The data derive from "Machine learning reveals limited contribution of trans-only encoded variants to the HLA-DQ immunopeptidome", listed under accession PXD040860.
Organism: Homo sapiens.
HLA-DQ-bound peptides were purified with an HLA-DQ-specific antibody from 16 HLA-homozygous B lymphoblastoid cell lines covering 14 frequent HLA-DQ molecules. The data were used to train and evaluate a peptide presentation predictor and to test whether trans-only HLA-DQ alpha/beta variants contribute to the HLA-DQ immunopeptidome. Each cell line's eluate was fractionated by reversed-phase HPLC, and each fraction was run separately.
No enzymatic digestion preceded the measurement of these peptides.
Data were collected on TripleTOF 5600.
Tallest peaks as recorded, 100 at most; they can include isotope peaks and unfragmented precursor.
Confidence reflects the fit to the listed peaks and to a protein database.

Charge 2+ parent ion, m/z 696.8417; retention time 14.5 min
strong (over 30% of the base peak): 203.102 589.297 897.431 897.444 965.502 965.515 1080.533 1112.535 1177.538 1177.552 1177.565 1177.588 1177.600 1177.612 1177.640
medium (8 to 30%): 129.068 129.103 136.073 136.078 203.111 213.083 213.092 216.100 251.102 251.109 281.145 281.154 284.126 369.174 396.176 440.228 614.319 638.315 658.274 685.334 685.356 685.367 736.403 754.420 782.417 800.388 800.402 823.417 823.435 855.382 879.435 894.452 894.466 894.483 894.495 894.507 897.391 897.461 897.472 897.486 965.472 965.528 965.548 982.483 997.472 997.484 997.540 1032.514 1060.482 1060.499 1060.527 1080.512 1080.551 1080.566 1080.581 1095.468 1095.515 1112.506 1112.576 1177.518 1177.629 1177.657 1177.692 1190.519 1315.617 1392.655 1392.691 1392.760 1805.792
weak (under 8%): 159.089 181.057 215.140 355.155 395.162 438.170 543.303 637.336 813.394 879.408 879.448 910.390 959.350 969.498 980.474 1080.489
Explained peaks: 281.154: y2+, 396.176: y3+, 736.403: y6+, 823.435: y7+, 894.466: y8+, 965.502: y9+, 1080.533: y10+, 1177.588: y11+, 589.297: y11++, 216.100: b2+, 813.394: b8+, 1112.535: b11+, 638.315: b12++, 980.474: b10-NH3+, 1095.515: b11-NH3+, 136.078: immonium Y
Call: TNPDAASRAIDYV 99%
PTMs: none
Elemental formula: C59H93N17O22
Mass error: +0.5 ppm
Cleavages seen: 10 of 12
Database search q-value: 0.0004
Protein: Tetraspanin-3 (TSPAN3, O60637)
Protein positions: 129-141
Precursor neutral mass: 1391.669 Da